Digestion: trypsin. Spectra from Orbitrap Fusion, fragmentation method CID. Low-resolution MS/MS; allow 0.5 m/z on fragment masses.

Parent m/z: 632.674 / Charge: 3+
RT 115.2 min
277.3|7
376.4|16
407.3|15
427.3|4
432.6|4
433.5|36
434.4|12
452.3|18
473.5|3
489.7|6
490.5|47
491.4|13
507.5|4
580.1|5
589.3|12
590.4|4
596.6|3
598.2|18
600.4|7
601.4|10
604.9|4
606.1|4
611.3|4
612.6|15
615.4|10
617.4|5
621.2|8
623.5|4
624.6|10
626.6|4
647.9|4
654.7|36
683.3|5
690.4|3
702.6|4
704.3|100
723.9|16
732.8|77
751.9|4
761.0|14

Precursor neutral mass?
It is 1895.000 Da, since (m/z − 1.00728) × 3 gives that value.

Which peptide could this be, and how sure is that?
1. TPHAEDMAELVIVGGK(tmt) (confidence 0.99)

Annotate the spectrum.
376.4 y1; 407.3 b4; 427.3 b8 2+; 433.5 y2; 434.4 y2 13C; 490.5 y3; 491.4 y3 13C; 589.3 y4; 590.4 y4 13C; 598.2 b11 2+; 654.7 b12 2+; 702.6 y5; 704.3 b13 2+; 732.8 b14 2+; 761.0 b15 2+

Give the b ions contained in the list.
b4, b8, b11, b12, b13, b14 and b15.